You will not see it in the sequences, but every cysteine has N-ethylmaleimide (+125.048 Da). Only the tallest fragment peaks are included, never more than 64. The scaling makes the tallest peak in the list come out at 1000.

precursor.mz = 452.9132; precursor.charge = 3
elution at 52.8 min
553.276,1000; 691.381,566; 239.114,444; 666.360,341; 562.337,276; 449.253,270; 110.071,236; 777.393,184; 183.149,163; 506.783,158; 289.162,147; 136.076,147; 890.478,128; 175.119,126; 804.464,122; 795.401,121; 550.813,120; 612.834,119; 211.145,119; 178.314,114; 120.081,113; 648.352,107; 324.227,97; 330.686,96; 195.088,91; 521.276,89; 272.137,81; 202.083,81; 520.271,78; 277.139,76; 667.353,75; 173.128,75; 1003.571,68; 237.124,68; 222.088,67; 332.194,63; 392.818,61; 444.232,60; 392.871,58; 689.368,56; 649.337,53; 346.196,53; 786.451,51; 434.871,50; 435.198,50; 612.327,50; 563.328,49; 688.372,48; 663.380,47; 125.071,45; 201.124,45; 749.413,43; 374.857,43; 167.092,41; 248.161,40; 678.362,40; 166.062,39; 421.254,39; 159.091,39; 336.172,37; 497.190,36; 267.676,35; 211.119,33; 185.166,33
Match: THPLLELTYNR
ID confidence: 0.99
Theoretical neutral mass: 1355.7197 Da | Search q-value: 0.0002 | Measured neutral mass: 1355.718 Da | Order not shown by the fragments: T1-H2, T8-Y9
Explained peaks:
553.276,1000 y4+; 691.381,566 b6+; 239.114,444 b2+; 666.360,341 y5+; 562.337,276 b5+; 449.253,270 b4+; 110.071,236 immonium H; 777.393,184 y6-H2O+; 183.149,163 internal PL-CO; 506.783,158 ?; 289.162,147 y2+; 136.076,147 immonium Y; 890.478,128 y7-H2O+; 175.119,126 y1+; 804.464,122 b7+; 795.401,121 y6+; 550.813,120 y9-H2O++; 612.834,119 ?; 211.145,119 internal PL; 178.314,114 ?; 120.081,113 ?; 648.352,107 y5-H2O+; 324.227,97 internal PLL; 330.686,96 ?; 195.088,91 ?; 521.276,89 ?; 272.137,81 y2-NH3+; 202.083,81 ?; 520.271,78 ?; 277.139,76 y4++; 667.353,75 ?; 173.128,75 ?; 1003.571,68 y8-H2O+; 237.124,68 ?; 222.088,67 ?; 332.194,63 ?; 392.818,61 ?; 444.232,60 ?; 392.871,58 ?; 689.368,56 ?; 649.337,53 y5-NH3+; 346.196,53 b6++; 786.451,51 b7-H2O+; 434.871,50 ?; 435.198,50 y3-NH3+; 612.327,50 ?; 563.328,49 ?; 688.372,48 ?; 663.380,47 ?; 125.071,45 ?; 201.124,45 ?; 749.413,43 ?; 374.857,43 ?; 167.092,41 ?; 248.161,40 ?; 678.362,40 ?; 166.062,39 ?; 421.254,39 a4+; 159.091,39 ?; 336.172,37 b3+; 497.190,36 ?; 267.676,35 ?; 211.119,33 a2+; 185.166,33 ?

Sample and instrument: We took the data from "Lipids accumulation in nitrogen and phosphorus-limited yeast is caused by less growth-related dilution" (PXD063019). The study's record names Yarrowia lipolytica and Rhodotorula toruloides. Sample details: strain: IFO0880; material: cells; method: label-free data-dependent acquisition, Orbitrap Fusion Lumos. The digest was prepared with trypsin. Acquired with HCD fragmentation.